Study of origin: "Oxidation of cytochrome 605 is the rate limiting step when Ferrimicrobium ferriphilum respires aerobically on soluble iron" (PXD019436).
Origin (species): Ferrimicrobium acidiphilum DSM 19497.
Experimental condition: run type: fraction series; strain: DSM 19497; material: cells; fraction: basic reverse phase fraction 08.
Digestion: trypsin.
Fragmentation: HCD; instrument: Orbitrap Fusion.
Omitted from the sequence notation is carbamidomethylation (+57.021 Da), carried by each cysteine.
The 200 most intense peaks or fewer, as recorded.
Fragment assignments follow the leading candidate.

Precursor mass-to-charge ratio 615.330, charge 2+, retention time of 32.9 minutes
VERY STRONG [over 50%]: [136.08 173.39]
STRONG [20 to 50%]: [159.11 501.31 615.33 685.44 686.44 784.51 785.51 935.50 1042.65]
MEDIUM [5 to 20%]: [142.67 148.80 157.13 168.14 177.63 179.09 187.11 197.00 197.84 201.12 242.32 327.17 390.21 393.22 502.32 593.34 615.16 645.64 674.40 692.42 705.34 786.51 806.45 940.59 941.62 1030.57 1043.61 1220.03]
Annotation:
  393.22 b4
  593.34 b6 +VT
  692.42 b7 +V
  806.45 b8 +N
  935.50 b9 +E
  674.40 b7-H2O
  615.33 precursor++
  136.08 Imm-Y
Best candidate: GVHVVTVNEYL
How sure: 99%
Could also be: none
Modifications: none
Formula: C56H88N14O17
Calculated monoisotopic mass: 1228.6452 Da
Explained intensity: 24%
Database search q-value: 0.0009
Source protein: Protein translocase subunit SecA (secA, A0A0D8FVV7)
Position in protein: 123-133
Precursor neutral mass: 1228.645 Da
Peptide ends: one end was not made by the enzyme